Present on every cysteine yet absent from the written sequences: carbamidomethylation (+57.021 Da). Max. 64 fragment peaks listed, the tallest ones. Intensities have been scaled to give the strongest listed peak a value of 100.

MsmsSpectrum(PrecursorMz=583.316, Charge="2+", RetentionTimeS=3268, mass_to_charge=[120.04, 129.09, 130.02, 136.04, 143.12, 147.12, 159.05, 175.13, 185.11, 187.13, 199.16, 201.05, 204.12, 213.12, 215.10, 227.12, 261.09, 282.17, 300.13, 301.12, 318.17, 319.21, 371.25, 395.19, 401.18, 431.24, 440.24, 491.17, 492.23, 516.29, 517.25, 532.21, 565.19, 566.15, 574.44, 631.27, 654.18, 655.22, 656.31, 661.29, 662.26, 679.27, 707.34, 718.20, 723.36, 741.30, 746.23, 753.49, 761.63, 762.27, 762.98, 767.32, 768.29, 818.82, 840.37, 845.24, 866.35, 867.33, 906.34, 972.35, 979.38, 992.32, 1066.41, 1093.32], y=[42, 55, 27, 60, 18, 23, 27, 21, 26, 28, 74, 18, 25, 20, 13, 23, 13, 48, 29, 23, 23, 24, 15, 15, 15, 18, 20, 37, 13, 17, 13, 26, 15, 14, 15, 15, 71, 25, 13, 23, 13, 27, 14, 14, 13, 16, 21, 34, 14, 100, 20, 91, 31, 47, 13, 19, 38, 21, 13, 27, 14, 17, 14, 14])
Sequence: VSLVLYGDSGR
Estimated confidence: confident
Modified residues: none
Matched intensity: 38%
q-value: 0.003
Source protein: Dystrophin (A0A913YBN7)
Location: 804-814
Protein's organism: Exaiptasia diaphana
Neutral mass: 1164.617 Da
Order taken from the database: G7-D8, S9-G10
Peaks accounted for: 136.04 is imm. Y | 159.05 is a2 | 175.13 is y1 | 187.13 is b2 | 215.10 is y2-NH3 | 282.17 is b3-H2O | 300.13 is b3 | 319.21 is y3 | 371.25 is a4 | 491.17 is y5 | 492.23 is y5 isotope | 574.44 is precursor-H2O^2+ | 654.18 is y6 | 655.22 is y6 isotope | 767.32 is y7 | 768.29 is y7 isotope | 866.35 is y8 | 867.33 is y8 isotope | 979.38 is y9 | 1066.41 is y10

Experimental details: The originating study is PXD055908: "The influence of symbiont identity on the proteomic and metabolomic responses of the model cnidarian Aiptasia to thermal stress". This sample is of Exaiptasia diaphana origin. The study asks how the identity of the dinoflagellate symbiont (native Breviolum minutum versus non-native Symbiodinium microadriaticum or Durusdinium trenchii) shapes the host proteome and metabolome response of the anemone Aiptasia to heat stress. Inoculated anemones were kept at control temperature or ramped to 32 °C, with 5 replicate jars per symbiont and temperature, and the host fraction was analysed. Recorded for this sample: material: host tissue fraction (symbionts removed). Proteins were cut into peptides with trypsin. Spectra from Orbitrap Fusion Lumos, fragmentation method HCD. The fragment scans are low resolution (about ±0.5 m/z).